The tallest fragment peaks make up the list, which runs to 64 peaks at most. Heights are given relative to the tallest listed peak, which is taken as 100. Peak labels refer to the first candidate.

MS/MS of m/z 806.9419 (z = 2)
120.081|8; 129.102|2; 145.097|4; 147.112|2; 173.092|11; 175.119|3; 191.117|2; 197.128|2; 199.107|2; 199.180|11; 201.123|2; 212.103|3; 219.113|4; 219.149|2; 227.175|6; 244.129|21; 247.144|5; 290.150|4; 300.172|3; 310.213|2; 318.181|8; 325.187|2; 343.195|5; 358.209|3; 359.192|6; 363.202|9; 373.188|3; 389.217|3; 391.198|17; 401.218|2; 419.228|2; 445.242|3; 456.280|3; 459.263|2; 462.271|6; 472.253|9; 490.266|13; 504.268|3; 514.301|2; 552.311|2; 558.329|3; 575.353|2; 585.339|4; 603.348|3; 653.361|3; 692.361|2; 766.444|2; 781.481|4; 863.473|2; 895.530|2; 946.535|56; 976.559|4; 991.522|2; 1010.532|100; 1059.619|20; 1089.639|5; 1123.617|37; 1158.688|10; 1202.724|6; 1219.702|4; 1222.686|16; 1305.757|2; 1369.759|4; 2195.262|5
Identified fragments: 120.081 Imm-F, 145.097 a2, 173.092 b2, 175.119 y1, 191.117 AF-CO internal, 219.113 AF internal, 219.149 FV-CO internal, 244.129 b3, 247.144 FV internal, 290.150 AAF internal, 310.213 VLP internal, 318.181 AFV internal, 363.202 a4, 373.188 b4-H2O, 389.217 AAFV internal, 391.198 b4, 462.271 a5, 472.253 b5-H2O, 490.266 b5, 552.311 y4, 575.353 a6, 585.339 b6-H2O, 603.348 b6, 653.361 y5, 766.444 y6, 946.535 y8-CH4SO, 1010.532 y8, 1059.619 y9-CH4SO, 1123.617 y9, 1158.688 y10-CH4SO, 1222.686 y10, 1305.757 y11-CH4SO, 1369.759 y11
Call: TAAFVLPM[Oxidation]LTYITR, 99%
Modified residues: oxidation on M8 | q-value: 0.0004 | Neutral mass: 1611.869 Da

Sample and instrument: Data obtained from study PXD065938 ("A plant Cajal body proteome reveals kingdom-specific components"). The material is from Nicotiana benthamiana. The sample: material: leaf nuclear fractions and isolated Cajal bodies; extract: fluorescence-activated sorted nuclei and particles, crosslink reversed; method: label-free, Orbitrap Exploris 480, top20 HCD; pooled peak list. The peptides come from proteins digested with trypsin. These are deconvoluted peaks, so an ion of higher charge, the precursor included, can appear at its 1+ m/z.